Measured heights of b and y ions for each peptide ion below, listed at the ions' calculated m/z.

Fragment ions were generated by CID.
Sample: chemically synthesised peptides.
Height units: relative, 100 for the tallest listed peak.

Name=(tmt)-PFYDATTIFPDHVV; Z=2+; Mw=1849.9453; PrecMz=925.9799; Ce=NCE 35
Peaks
354.214 <4%> "y(3)"
469.241 <4%> "y(4)"
474.291 <1%> "b(2)"
566.293 <16%> "y(5)"
637.355 <3%> "b(3)"
713.362 <17%> "y(6)"
752.382 <20%> "b(4)"
817.906 <100%> "b(12)^2"
823.419 <7%> "b(5)"
826.446 <5%> "y(7)"
867.440 <93%> "b(13)^2"
1025.514 <10%> "b(7)"
1028.541 <1%> "y(9)"
1099.578 <7%> "y(10)"
1138.598 <31%> "b(8)"
1214.605 <1%> "y(11)"
1285.667 <73%> "b(9)"
1497.746 <13%> "b(11)"
//

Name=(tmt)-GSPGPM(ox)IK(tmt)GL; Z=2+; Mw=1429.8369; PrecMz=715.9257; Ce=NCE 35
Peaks
287.192 <20%> "b(1)"
374.224 <100%> "b(2)"
403.754 <2%> "y(5)^2"
452.280 <8%> "y(6)^2"
471.276 <4%> "b(3)"
480.791 <4%> "y(7)^2"
528.298 <26%> "b(4)"
529.318 <76%> "y(8)^2"
546.381 <44%> "y(3)"
572.833 <18%> "y(9)^2"
621.868 <90%> "b(8)^2"
625.351 <3%> "b(5)"
650.378 <42%> "b(9)^2"
659.465 <63%> "y(4)"
772.386 <8%> "b(6)"
806.501 <2%> "y(5)"
885.470 <14%> "b(7)"
903.553 <17%> "y(6)"
960.575 <9%> "y(7)"
1057.628 <99%> "y(8)"
1144.660 <6%> "y(9)"
//

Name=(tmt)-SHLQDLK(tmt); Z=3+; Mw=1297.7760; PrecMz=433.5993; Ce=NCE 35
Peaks
227.634 <7%> "b(2)^2"
245.184 <6%> "y(2)^2"
284.176 <13%> "b(3)^2"
302.697 <1%> "y(3)^2"
317.202 <3%> "b(1)"
348.206 <63%> "b(4)^2"
366.726 <13%> "y(4)^2"
376.276 <76%> "y(1)"
405.719 <100%> "b(5)^2"
423.268 <16%> "y(5)^2"
454.261 <78%> "b(2)"
462.261 <16%> "b(6)^2"
489.360 <48%> "y(2)"
491.798 <2%> "y(6)^2"
567.345 <51%> "b(3)"
604.387 <87%> "y(3)"
695.404 <1%> "b(4)"
732.445 <13%> "y(4)"
810.431 <1%> "b(5)"
//

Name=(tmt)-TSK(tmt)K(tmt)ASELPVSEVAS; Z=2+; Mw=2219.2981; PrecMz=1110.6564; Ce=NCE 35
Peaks
688.351 <4%> "y(7)"
710.442 <37%> "b(7)^2"
766.984 <48%> "b(8)^2"
775.508 <2%> "b(3)"
801.435 <2%> "y(8)"
815.511 <7%> "b(9)^2"
865.045 <27%> "b(10)^2"
908.561 <17%> "b(11)^2"
945.551 <1%> "y(14)^2"
973.082 <100%> "b(12)^2"
1022.617 <78%> "b(13)^2"
1058.135 <75%> "b(14)^2"
1088.547 <2%> "y(11)"
1132.766 <3%> "b(4)"
1203.803 <4%> "b(5)"
1290.835 <2%> "b(6)"
1419.877 <13%> "b(7)"
1445.805 <2%> "y(12)"
1532.962 <20%> "b(8)"
1890.095 <1%> "y(14)"
//

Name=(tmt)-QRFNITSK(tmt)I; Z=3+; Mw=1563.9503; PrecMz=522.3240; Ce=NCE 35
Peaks
257.669 <19%> "b(2)^2"
331.203 <6%> "b(3)^2"
339.223 <11%> "y(4)^2"
358.229 <17%> "b(1)"
388.224 <31%> "b(4)^2"
444.766 <42%> "b(5)^2"
489.360 <36%> "y(2)"
495.290 <22%> "b(6)^2"
514.330 <3%> "b(2)"
538.806 <8%> "b(7)^2"
576.392 <89%> "y(3)"
604.372 <8%> "y(8)^2"
661.398 <6%> "b(3)"
677.440 <100%> "y(4)"
717.435 <6%> "b(8)^2"
775.441 <6%> "b(4)"
790.524 <14%> "y(5)"
888.525 <8%> "b(5)"
904.567 <6%> "y(6)"
989.573 <3%> "b(6)"
1051.635 <6%> "y(7)"
//

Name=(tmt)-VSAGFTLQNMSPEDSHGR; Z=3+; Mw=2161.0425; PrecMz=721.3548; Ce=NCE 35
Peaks
232.140 <2%> "y(2)"
329.239 <2%> "b(1)"
369.199 <4%> "y(3)"
399.180 <26%> "y(7)^2"
416.271 <4%> "b(2)"
442.696 <10%> "y(8)^2"
456.231 <28%> "y(4)"
487.308 <6%> "b(3)"
544.329 <8%> "b(4)"
565.238 <4%> "y(10)^2"
571.258 <8%> "y(5)"
629.267 <10%> "y(11)^2"
685.810 <16%> "y(12)^2"
691.398 <30%> "b(5)"
700.301 <100%> "y(6)"
736.333 <10%> "y(13)^2"
792.445 <32%> "b(6)"
797.354 <66%> "y(7)"
809.868 <8%> "y(14)^2"
838.378 <4%> "y(15)^2"
873.897 <2%> "y(16)^2"
884.386 <48%> "y(8)"
905.529 <24%> "b(7)"
917.413 <4%> "y(17)^2"
965.962 <24%> "b(16)^2"
994.473 <30%> "b(17)^2"
1015.426 <14%> "y(9)"
1033.588 <14%> "b(8)"
1129.469 <14%> "y(10)"
1147.631 <6%> "b(9)"
1257.528 <4%> "y(11)"
1278.671 <6%> "b(10)"
1365.703 <10%> "b(11)"
//

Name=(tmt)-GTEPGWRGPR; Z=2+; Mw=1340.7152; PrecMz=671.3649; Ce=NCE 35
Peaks
272.172 <5%> "y(2)"
287.192 <2%> "b(1)"
329.193 <7%> "y(3)"
388.239 <7%> "b(2)"
413.228 <10%> "y(7)^2"
507.272 <12%> "b(7)^2"
517.282 <100%> "b(3)"
528.273 <2%> "y(9)^2"
535.783 <7%> "b(8)^2"
584.309 <12%> "b(9)^2"
614.335 <7%> "b(4)"
728.395 <7%> "y(6)"
825.448 <83%> "y(7)"
857.435 <5%> "b(6)"
954.490 <2%> "y(8)"
1013.537 <10%> "b(7)"
1070.558 <5%> "b(8)"
1167.611 <7%> "b(9)"
//

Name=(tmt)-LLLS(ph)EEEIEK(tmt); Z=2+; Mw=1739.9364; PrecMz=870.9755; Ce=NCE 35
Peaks
343.254 <27%> "b(1)"
376.276 <100%> "y(1)"
456.338 <30%> "b(2)"
503.269 <1%> "y(6)^2"
505.318 <19%> "y(2)"
569.422 <34%> "b(3)"
586.768 <3%> "y(7)^2"
618.402 <28%> "y(3)"
643.310 <8%> "y(8)^2"
699.852 <5%> "y(9)^2"
736.421 <8%> "b(4)"
747.445 <25%> "y(4)"
876.488 <10%> "y(5)"
994.506 <10%> "b(6)"
1005.530 <31%> "y(6)"
1123.549 <15%> "b(7)"
1172.529 <12%> "y(7)"
1236.633 <12%> "b(8)"
1285.613 <7%> "y(8)"
1365.675 <20%> "b(9)"
1398.697 <10%> "y(9)"
//

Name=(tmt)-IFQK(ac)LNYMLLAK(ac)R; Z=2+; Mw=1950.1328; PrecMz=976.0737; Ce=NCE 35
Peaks
343.254 <9%> "b(1)"
345.224 <4%> "y(2)"
416.262 <4%> "y(3)"
490.323 <7%> "b(2)"
508.311 <2%> "b(6)^2"
525.792 <1%> "y(8)^2"
529.346 <8%> "y(4)"
582.334 <1%> "y(9)^2"
589.842 <8%> "b(7)^2"
618.381 <11%> "b(3)"
642.430 <8%> "y(5)"
655.362 <2%> "b(8)^2"
667.387 <4%> "y(10)^2"
711.904 <2%> "b(9)^2"
731.416 <3%> "y(11)^2"
768.446 <100%> "b(10)^2"
773.470 <10%> "y(6)"
788.487 <23%> "b(4)"
803.965 <2%> "b(11)^2"
804.950 <6%> "y(12)^2"
889.018 <3%> "b(12)^2"
901.571 <18%> "b(5)"
936.534 <21%> "y(7)"
1015.614 <13%> "b(6)"
1050.576 <18%> "y(8)"
1163.661 <14%> "y(9)"
1178.677 <8%> "b(7)"
1309.718 <8%> "b(8)"
1333.766 <10%> "y(10)"
1422.802 <6%> "b(9)"
1461.825 <7%> "y(11)"
1535.886 <5%> "b(10)"
1606.923 <3%> "b(11)"
1608.893 <19%> "y(12)"
1777.028 <6%> "b(12)"
//

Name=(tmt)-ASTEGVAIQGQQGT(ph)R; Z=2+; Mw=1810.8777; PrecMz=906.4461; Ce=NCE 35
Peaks
301.207 <15%> "b(1)"
356.133 <4%> "y(2)"
388.239 <18%> "b(2)"
413.154 <4%> "y(3)"
427.679 <1%> "y(7)^2"
484.221 <9%> "y(8)^2"
489.287 <22%> "b(3)"
519.740 <5%> "y(9)^2"
541.213 <3%> "y(4)"
569.274 <1%> "y(10)^2"
597.785 <4%> "y(11)^2"
618.330 <76%> "b(4)"
662.306 <15%> "y(12)^2"
669.272 <11%> "y(5)"
675.351 <52%> "b(5)"
712.830 <12%> "y(13)^2"
726.293 <55%> "y(6)"
756.346 <27%> "y(14)^2"
774.419 <100%> "b(6)"
845.457 <83%> "b(7)"
854.352 <20%> "y(7)"
958.541 <94%> "b(8)"
967.436 <36%> "y(8)"
1038.473 <47%> "y(9)"
1086.599 <86%> "b(9)"
1137.541 <10%> "y(10)"
1143.621 <11%> "b(10)"
1194.563 <59%> "y(11)"
1271.679 <31%> "b(11)"
1323.605 <4%> "y(12)"
1399.738 <14%> "b(12)"
1424.653 <16%> "y(13)"
1456.759 <4%> "b(13)"
1511.685 <20%> "y(14)"
1637.773 <16%> "b(14)"
//

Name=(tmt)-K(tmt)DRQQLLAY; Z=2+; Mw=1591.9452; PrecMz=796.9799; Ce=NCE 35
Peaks
366.202 <8%> "y(3)"
446.256 <2%> "y(7)^2"
493.811 <4%> "b(4)^2"
557.840 <30%> "b(5)^2"
587.428 <13%> "b(1)"
607.345 <2%> "y(5)"
614.382 <48%> "b(6)^2"
670.924 <100%> "b(7)^2"
702.455 <49%> "b(2)"
706.443 <82%> "b(8)^2"
735.404 <4%> "y(6)"
858.556 <5%> "b(3)"
891.505 <47%> "y(7)"
986.615 <2%> "b(4)"
1006.532 <7%> "y(8)"
1114.673 <2%> "b(5)"
1227.757 <3%> "b(6)"
//

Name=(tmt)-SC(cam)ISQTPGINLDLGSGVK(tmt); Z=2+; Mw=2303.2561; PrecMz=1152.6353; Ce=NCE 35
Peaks
376.276 <11%> "y(1)"
475.344 <2%> "y(2)"
477.233 <10%> "b(2)"
532.366 <7%> "y(3)"
590.317 <14%> "b(3)"
619.398 <7%> "y(4)"
676.419 <20%> "y(5)"
677.349 <14%> "b(4)"
789.503 <71%> "y(6)"
805.408 <40%> "b(5)"
857.980 <1%> "y(15)^2"
904.530 <13%> "y(7)"
906.455 <74%> "b(6)"
1003.508 <1%> "b(7)"
1017.614 <8%> "y(8)"
1060.529 <6%> "b(8)"
1131.657 <25%> "y(9)"
1173.614 <14%> "b(9)"
1244.741 <3%> "y(10)"
1287.656 <8%> "b(10)"
1301.763 <7%> "y(11)"
1398.815 <100%> "y(12)"
1400.740 <11%> "b(11)"
1499.863 <24%> "y(13)"
1515.767 <45%> "b(12)"
1627.922 <4%> "y(14)"
1628.852 <13%> "b(13)"
1685.873 <3%> "b(14)"
1714.954 <15%> "y(15)"
1772.905 <3%> "b(15)"
1828.038 <3%> "y(16)"
1829.927 <2%> "b(16)"
1928.995 <9%> "b(17)"
1988.068 <1%> "y(17)"
//

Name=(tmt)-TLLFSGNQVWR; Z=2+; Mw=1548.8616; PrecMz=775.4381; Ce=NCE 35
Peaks
331.218 <32%> "b(1)"
361.198 <6%> "y(2)"
444.302 <54%> "b(2)"
460.267 <4%> "y(3)"
553.791 <1%> "y(9)^2"
557.386 <68%> "b(3)"
588.325 <4%> "y(4)"
702.368 <5%> "y(5)"
704.454 <46%> "b(4)"
759.390 <19%> "y(6)"
791.486 <16%> "b(5)"
846.422 <57%> "y(7)"
848.508 <9%> "b(6)"
962.551 <11%> "b(7)"
993.490 <100%> "y(8)"
1090.609 <28%> "b(8)"
1106.574 <57%> "y(9)"
1189.678 <36%> "b(9)"
1219.658 <43%> "y(10)"
1375.757 <14%> "b(10)"
//